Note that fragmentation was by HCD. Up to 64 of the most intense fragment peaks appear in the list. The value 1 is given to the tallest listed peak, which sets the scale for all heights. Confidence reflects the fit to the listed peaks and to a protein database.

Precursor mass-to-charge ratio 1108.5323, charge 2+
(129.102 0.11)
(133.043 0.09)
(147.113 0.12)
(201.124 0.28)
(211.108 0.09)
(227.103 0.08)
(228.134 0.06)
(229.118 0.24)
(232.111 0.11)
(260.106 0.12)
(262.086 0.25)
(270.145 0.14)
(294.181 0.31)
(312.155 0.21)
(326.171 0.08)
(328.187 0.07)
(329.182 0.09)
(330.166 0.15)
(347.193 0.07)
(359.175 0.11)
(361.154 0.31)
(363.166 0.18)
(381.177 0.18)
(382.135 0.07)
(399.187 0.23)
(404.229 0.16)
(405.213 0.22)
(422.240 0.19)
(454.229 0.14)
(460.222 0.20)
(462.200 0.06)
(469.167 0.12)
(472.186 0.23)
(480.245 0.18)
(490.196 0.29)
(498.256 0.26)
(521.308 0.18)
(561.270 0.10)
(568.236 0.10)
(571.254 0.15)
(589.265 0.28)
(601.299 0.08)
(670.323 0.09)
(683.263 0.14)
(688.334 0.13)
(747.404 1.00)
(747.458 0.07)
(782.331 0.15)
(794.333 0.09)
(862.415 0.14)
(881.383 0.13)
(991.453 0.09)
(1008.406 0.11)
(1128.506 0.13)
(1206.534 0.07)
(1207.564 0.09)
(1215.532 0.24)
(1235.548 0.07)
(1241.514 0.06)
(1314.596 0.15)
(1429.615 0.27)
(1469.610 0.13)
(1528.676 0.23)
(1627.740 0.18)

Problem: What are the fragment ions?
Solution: 747.404 = y6, 294.181 = y2, 361.154 = int VTC[Carbamidomethyl], 490.196 = b4, 589.265 = b5, 201.124 = a2, 262.086 = int TC[Carbamidomethyl], 229.118 = b2, 472.186 = b4-H2O, 405.213 = y3-NH3, 312.155 = b3-H2O, 460.222 = int VTC[Carbamidomethyl]V, 422.240 = y3, 521.308 = y4, 404.229 = y3-H2O, 330.166 = b3, 571.254 = b5-H2O, 454.229 = int PEVQ, 688.334 = b6, 469.167 = int SHED, 260.106 = int C[Carbamidomethyl]V, 147.113 = y1, 232.111 = int C[Carbamidomethyl]V-CO, 129.102 = y1-H2O, 359.175 = int C[Carbamidomethyl]VV, 561.270 = a5, 670.323 = b6-H2O, 133.043 = immonium C(cam), 211.108 = b2-H2O, 227.103 = int PE, 601.299 = int PEVQF, 326.171 = int PEV, 382.135 = int HED, 228.134 = int VQ, 462.200 = a4

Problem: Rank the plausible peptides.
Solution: EVTC[Carbamidomethyl]VVVDVSHEDPEVQFK
Conf.: 0.99

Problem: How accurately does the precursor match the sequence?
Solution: Calculated m/z 1108.5306 implies an error of +1.5 ppm.

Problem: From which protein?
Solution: Immunoglobulin heavy constant gamma 3 (IGHG3, P01860), residues 188 to 206.

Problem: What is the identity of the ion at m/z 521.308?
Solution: m/z 521.308 is assigned as y4, that is, the last 4 residues (VQFK), charge 1+.

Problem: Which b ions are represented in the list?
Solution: b2, b3, b4, b5 and b6.